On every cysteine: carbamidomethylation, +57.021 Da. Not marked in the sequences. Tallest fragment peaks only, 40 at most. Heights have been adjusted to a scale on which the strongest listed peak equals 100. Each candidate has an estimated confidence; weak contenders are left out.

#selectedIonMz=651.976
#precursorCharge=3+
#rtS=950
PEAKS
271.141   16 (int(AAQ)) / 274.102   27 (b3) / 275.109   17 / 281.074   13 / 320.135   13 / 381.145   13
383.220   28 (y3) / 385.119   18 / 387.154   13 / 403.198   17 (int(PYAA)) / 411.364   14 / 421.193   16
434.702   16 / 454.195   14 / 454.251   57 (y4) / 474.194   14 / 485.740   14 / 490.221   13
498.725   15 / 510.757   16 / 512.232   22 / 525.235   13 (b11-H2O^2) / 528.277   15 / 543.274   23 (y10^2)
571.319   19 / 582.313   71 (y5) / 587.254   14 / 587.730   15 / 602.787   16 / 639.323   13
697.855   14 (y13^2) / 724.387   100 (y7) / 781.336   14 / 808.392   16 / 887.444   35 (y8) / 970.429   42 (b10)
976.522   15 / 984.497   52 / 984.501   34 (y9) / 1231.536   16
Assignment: SDAAQSHTATPYAAQAHAR [high]
Calculated mass: 1952.9089 Da
Share of listed intensity explained: 52%
Bonds covered: 9 of 18
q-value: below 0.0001
Observed mass: 1952.906 Da

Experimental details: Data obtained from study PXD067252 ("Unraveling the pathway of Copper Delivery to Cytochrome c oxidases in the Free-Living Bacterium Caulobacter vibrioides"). The sample under study is from Caulobacter vibrioides NA1000. Sample details: strain: NA1000; material: whole cells. Proteolysis: trypsin. The mass spectrometer was timsTOF Pro.